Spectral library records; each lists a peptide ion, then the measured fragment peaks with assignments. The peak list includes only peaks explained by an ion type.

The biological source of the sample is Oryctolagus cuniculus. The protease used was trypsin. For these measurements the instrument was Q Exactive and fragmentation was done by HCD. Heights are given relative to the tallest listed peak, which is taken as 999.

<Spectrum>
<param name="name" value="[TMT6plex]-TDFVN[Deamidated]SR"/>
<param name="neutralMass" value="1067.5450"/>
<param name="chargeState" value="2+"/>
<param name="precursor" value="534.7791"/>
<productMz>112.0871 120.0809 158.0923 175.1188 230.1700 244.1398 245.1243 262.1507 331.2173 360.1500 377.1770 446.2446 565.3197 593.3137 623.3155 664.3842 692.3822 807.4109</productMz>
<abundance>50 50 100 188 309 28 45 999 43 42 99 259 45 132 45 22 52 126</abundance>
<assignment>"R-NH3 immonium" "F immonium" "y1-NH3" "y1" "whole tag" "y2-H2O" "y2-NH3" "y2" "b1" "y3-NH3" "y3" "b2" "a3" "b3" "y5" "a4" "b4" "b5"</assignment>
</Spectrum>
Estimated probability: 99%

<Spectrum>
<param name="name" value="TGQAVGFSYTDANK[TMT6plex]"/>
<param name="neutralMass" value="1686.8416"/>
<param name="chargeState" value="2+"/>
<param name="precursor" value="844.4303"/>
<productMz>101.0714 120.0811 159.0762 186.0873 230.1701 257.1245 287.1347 358.1716 376.2758 490.3192 561.3544 777.4297 940.4922 1231.6130</productMz>
<abundance>725 142 263 226 603 222 999 493 338 423 540 339 189 305</abundance>
<assignment>"Q immonium" "F immonium" "b2" "int GQ" "whole tag" "int GQA" "b3" "b4" "y1" "y2" "y3" "y5" "y6" "y9"</assignment>
</Spectrum>
Estimated probability: 99%